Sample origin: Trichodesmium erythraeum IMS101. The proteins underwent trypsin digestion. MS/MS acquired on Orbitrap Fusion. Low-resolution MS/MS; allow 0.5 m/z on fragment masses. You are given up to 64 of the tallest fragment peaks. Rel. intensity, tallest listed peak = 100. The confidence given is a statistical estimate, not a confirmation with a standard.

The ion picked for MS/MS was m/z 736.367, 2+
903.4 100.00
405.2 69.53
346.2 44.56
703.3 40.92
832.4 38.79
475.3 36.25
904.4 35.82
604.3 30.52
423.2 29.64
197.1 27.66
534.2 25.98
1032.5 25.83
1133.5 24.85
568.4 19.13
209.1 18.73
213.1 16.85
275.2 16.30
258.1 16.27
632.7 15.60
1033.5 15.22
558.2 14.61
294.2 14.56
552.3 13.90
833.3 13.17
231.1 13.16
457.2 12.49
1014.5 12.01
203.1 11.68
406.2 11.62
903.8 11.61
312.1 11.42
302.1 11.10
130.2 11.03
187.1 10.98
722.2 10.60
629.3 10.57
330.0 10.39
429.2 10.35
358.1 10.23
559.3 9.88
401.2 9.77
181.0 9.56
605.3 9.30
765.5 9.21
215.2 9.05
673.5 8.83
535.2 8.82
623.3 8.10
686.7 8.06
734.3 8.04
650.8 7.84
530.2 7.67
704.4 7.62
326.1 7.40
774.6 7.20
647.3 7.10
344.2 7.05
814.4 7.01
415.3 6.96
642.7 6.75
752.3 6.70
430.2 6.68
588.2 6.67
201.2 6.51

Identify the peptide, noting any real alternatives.
#1 QPITEAEVEEAQK	secure, 99%

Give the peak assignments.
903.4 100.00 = y8
405.2 69.53 = n/a
346.2 44.56 = y3
703.3 40.92 = y6
832.4 38.79 = y7
475.3 36.25 = y4
904.4 35.82 = n/a
604.3 30.52 = y5
423.2 29.64 = b4-NH3
197.1 27.66 = n/a
534.2 25.98 = n/a
1032.5 25.83 = y9
1133.5 24.85 = y10
568.4 19.13 = n/a
209.1 18.73 = b2-NH3
213.1 16.85 = n/a
275.2 16.30 = y2
258.1 16.27 = y2-NH3
632.7 15.60 = n/a
1033.5 15.22 = y9 13C
558.2 14.61 = n/a
294.2 14.56 = n/a
552.3 13.90 = b5-NH3
833.3 13.17 = y7 13C
231.1 13.16 = n/a
457.2 12.49 = n/a
1014.5 12.01 = n/a
203.1 11.68 = n/a
406.2 11.62 = n/a
903.8 11.61 = n/a
312.1 11.42 = n/a
302.1 11.10 = n/a
130.2 11.03 = n/a
187.1 10.98 = n/a
722.2 10.60 = n/a
629.3 10.57 = n/a
330.0 10.39 = n/a
429.2 10.35 = n/a
358.1 10.23 = n/a
559.3 9.88 = n/a
401.2 9.77 = n/a
181.0 9.56 = n/a
605.3 9.30 = y5 13C
765.5 9.21 = n/a
215.2 9.05 = n/a
673.5 8.83 = n/a
535.2 8.82 = n/a
623.3 8.10 = b6-NH3
686.7 8.06 = n/a
734.3 8.04 = n/a
650.8 7.84 = n/a
530.2 7.67 = n/a
704.4 7.62 = y6 13C
326.1 7.40 = n/a
774.6 7.20 = n/a
647.3 7.10 = n/a
344.2 7.05 = n/a
814.4 7.01 = y7-H2O
415.3 6.96 = n/a
642.7 6.75 = n/a
752.3 6.70 = b7-NH3
430.2 6.68 = n/a
588.2 6.67 = n/a
201.2 6.51 = n/a

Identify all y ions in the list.
y2, y3, y4, y5, y6, y7, y8, y9 and y10.

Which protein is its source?
Phosphoribosyl-AMP cyclohydrolase (Tery_2918, Q110I9), residues 23 to 35.